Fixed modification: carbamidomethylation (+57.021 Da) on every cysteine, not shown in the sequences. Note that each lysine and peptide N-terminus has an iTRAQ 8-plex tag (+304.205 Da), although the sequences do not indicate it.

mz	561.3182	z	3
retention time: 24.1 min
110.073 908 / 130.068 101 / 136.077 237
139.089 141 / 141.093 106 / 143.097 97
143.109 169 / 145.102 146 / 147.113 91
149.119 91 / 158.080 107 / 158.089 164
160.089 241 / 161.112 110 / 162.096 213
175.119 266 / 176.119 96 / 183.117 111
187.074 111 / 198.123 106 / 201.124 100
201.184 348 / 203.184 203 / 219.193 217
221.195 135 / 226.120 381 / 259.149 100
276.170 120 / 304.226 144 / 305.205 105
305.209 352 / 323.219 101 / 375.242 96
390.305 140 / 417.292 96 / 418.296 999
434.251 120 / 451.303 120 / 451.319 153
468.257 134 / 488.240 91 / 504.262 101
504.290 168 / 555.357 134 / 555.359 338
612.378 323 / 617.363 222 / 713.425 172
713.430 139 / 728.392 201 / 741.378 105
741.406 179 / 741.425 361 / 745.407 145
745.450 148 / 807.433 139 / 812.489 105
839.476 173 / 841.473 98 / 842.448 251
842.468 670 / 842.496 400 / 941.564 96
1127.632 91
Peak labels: y1 +R at 175.119; y2 +T at 276.170; y3 +V at 375.242; y5 +IE at 617.363; y6 +Q at 745.407; y7 +P at 842.468; b1 +L at 418.296; b2 +H at 555.357; b3 +G at 612.378; b4 +E at 741.425; y6-NH3 at 728.392; a1 at 390.305; a4 at 713.425; imm. H at 110.073
Best hit: LHGEVPQIEVTR
Chance of being right: 99%
Could also be: n/a
Molecular formula: C67[13C]7H124N21[15N]O22 | Matched intensity: 38% | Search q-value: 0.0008 | Protein: RAB11 binding and LisH domain, coiled-coil and HEAT repeat containing (RELCH, A0ABI7Z0H9) | Species: Felis catus | Precursor neutral mass: 1680.933 Da | Residues the ladder does not order: I8-E9

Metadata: The analysed material came from Felis catus. Conditions of this sample: time: 7 days post-infection. Digestion: trypsin. The peptides were measured on TripleTOF 5600.